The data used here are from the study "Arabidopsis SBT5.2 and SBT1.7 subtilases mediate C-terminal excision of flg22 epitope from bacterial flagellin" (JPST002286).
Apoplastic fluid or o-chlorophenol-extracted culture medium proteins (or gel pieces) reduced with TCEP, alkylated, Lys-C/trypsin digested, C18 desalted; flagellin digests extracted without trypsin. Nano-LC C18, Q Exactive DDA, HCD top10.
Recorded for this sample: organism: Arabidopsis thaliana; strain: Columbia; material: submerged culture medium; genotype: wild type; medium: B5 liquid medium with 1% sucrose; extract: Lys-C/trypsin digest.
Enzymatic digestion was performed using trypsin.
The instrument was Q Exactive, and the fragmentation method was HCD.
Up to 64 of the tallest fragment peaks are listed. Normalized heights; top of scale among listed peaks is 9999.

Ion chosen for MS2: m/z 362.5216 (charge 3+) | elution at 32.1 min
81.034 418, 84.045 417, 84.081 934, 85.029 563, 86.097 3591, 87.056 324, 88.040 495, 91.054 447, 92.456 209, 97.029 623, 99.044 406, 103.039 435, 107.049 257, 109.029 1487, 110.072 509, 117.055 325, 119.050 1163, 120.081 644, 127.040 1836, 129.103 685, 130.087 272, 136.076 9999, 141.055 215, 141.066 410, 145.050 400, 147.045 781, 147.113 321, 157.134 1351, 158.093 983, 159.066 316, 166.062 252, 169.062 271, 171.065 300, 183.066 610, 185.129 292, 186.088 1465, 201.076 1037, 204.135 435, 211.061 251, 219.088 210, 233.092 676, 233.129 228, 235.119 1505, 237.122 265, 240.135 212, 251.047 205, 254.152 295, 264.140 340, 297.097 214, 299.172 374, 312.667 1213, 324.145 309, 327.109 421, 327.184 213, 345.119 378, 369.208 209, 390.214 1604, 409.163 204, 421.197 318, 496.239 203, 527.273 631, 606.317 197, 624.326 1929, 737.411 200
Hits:
* YNALPHWGK, 99%
Modifications: none
Formula: C52H72N14O12
Error: -2.2 ppm
Matched intensity: 62%
Bonds covered: 6 of 8
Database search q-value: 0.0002
Neutral mass: 1084.543 Da
What each peak is: 84.08 -> K-NH3 immonium, 86.10 -> L/I immonium, 87.06 -> N immonium, 110.07 -> H immonium, 129.10 -> y1-H2O, 130.09 -> y1-NH3, 136.08 -> Y immonium, 147.11 -> y1, 157.13 -> internal AL-CO, 158.09 -> internal NA-CO, 185.13 -> internal AL, 186.09 -> internal NA, 204.14 -> y2, 235.12 -> internal PH, 264.14 -> y4++, 299.17 -> internal NAL, 312.67 -> y5++, 324.15 -> internal HW, 369.21 -> y6++, 390.21 -> y3, 421.20 -> internal PHW, 527.27 -> y4, 624.33 -> y5, 737.41 -> y6